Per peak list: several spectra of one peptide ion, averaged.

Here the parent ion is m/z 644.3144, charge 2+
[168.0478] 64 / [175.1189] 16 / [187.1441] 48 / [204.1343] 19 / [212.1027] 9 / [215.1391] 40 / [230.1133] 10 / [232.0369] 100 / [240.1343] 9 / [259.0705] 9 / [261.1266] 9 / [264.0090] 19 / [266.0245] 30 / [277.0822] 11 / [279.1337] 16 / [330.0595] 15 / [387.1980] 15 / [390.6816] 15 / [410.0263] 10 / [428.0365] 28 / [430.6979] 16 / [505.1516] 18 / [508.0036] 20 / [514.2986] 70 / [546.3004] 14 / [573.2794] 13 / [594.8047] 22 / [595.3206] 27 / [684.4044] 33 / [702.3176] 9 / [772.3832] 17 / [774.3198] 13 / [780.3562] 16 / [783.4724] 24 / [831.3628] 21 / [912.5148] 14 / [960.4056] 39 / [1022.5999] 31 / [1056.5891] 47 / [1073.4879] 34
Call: TLIEEEWPDR (prob. 99%)
Theoretical neutral mass: 1286.6143 Da | Share of listed intensity explained: 24% | Source protein: ATP-dependent RNA helicase RhlB (rhlB, P0A8J8)
Explained peaks: 175.1189 y1 +R | 387.1980 y3 +PD | 573.2794 y4 +W | 702.3176 y5 +E | 831.3628 y6 +E | 960.4056 y7 +E | 1073.4879 y8 +I | 215.1391 b2 +TL | 187.1441 a2

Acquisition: The biological source of the sample is Escherichia coli. Method used for fragmentation: HCD.